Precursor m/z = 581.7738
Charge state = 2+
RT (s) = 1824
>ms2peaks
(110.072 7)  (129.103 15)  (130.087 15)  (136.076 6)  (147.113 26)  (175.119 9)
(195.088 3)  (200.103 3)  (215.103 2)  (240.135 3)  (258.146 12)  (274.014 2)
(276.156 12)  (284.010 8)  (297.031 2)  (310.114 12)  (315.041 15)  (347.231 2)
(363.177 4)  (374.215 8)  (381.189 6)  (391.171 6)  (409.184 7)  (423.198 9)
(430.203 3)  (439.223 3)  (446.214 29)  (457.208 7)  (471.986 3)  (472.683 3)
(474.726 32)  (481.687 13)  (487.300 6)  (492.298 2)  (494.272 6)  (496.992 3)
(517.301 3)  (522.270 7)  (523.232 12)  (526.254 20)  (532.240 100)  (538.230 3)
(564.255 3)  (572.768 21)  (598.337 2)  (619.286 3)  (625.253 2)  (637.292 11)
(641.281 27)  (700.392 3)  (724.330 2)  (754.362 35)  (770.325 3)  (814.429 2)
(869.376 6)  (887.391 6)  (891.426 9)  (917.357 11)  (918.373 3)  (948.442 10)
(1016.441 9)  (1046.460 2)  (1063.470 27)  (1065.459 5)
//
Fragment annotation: y9++ at 532.240 | y6 at 754.362 | y8++ at 474.726 | y7++ at 446.214 | y5 at 641.281 | y9 at 1063.470 | y1 at 147.113 | prec-H2O++ at 572.768 | y4 at 526.254 | y1-NH3 at 130.087 | y1-H2O at 129.103 | int(N[+0.9840]GH) at 310.114 | y2-H2O at 258.146 | y9-H2O++ at 523.232 | y2 at 276.156 | b6 at 637.292 | y8 at 948.442 | int(N[+0.9840]GHL) at 423.198 | y7 at 891.426 | b9 at 1016.441 | b5 at 522.270 | imm. H at 110.072 | b4 at 409.184 | a4 at 381.189 | b8-H2O at 869.376 | b8 at 887.391 | a5 at 494.272 | imm. Y at 136.076 | b4-H2O at 391.171 | int(GH) at 195.088 | b6-H2O at 619.286 | y3 at 439.223 | b7 at 724.330 | b2 at 215.103
Peptide call: VN[+0.9840]GHLDSYEK
Confidence: 99%
Chemical formula: C50H75N13O19; Monoisotopic mass: 1161.5302 Da; Error: +2.4 ppm; Matched intensity: 79%; Bonds covered: 9 of 9; Source protein: Suppressor of cytokine signaling 3 (SOCS3, O14543); Protein positions: 197-206; Species: Homo sapiens

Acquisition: Sample: Homo sapiens. Fragmentation mode: HCD.